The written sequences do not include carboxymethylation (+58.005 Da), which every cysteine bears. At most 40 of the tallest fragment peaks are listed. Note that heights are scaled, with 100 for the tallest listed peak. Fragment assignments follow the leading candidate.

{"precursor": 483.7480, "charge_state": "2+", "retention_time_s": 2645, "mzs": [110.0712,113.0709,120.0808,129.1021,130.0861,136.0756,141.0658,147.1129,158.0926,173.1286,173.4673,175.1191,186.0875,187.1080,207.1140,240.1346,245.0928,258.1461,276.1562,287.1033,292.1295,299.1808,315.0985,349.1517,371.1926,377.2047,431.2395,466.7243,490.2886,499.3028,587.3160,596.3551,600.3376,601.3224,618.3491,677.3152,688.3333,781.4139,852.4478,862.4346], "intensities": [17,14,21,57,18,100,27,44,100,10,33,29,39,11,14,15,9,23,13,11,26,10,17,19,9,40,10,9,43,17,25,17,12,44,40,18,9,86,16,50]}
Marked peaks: y1-18 (129.1021); y1-17 (130.0861); Y immonium (136.0756); y1 (147.1129); a2 (158.0926); b2 (186.0875); y2-18 (258.1461); y2 (276.1562); internal-YQ (292.1295); b3 (349.1517); y3 (377.2047); y4 (490.2886); y5-18 (600.3376); y5-17 (601.3224); y5 (618.3491); y6 (781.4139); y7 (852.4478)
Leading candidate: NAYQLTEK
Estimated confidence: 99%
Modifications: none | Monoisotopic mass: 965.4818 Da | Cleavages seen: 7 of 7 | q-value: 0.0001 | Species: Homo sapiens | Observed mass: 965.481 Da | Order not fixed by the main ion series: none

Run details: This one is from Homo sapiens. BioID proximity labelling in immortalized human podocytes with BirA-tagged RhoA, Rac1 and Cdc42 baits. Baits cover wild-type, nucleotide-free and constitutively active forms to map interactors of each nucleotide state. The sample: material: immortalized podocytes, streptavidin pulldown; treatment: BioID bait Rac1; genotype: nucleotide-free mutant. Peptides were generated by digestion with trypsin. Data were collected on Orbitrap Fusion.